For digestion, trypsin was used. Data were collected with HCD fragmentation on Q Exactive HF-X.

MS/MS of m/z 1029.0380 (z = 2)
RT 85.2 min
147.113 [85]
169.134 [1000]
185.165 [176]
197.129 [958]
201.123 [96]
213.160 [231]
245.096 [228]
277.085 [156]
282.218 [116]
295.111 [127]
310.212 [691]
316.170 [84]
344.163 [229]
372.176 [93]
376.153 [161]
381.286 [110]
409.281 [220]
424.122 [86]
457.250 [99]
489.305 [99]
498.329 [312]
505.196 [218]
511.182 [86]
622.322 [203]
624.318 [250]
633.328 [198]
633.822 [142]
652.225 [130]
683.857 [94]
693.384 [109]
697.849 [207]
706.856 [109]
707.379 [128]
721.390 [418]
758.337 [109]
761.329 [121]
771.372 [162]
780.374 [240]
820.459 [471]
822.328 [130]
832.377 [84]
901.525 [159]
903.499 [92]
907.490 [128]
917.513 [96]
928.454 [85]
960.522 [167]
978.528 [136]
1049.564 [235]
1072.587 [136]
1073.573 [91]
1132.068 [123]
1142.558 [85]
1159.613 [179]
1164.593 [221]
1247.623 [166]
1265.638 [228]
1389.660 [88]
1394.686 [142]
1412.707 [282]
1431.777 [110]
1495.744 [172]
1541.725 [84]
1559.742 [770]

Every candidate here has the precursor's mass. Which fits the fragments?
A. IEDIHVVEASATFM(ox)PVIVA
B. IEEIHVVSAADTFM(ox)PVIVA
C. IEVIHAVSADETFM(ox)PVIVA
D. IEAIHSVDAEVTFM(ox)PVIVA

Final answer: B, IEEIHVVSAADTFM(ox)PVIVA.

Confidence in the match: 0.99
Fragment assignments: 169.134 -> PV-CO internal, 197.129 -> PV internal, 1559.742 -> b14, 310.212 -> PVI internal, 820.459 -> b7, 721.390 -> b6, 498.329 -> y5, 1412.707 -> b13, 624.318 -> b12-H2O 2+, 780.374 -> b14 2+, 1049.564 -> b10, 213.160 -> VI internal, 344.163 -> M(ox)PV internal, 245.096 -> M(ox)P internal, 1265.638 -> b12, 1164.593 -> b11, 409.281 -> PVIV internal, 697.849 -> b13-H2O 2+, 622.322 -> b5, 633.328 -> b12 2+, 185.165 -> VI-CO internal, 1495.744 -> b14-CH4SO, 960.522 -> b9-H2O, 1247.623 -> b12-H2O, 771.372 -> b14-H2O 2+, 1394.686 -> b13-H2O, 978.528 -> b9, 907.490 -> b8, 295.111 -> FM(ox) internal, 706.856 -> b13 2+, 457.250 -> M(ox)PVI internal, 372.176 -> b3, 1541.725 -> b14-H2O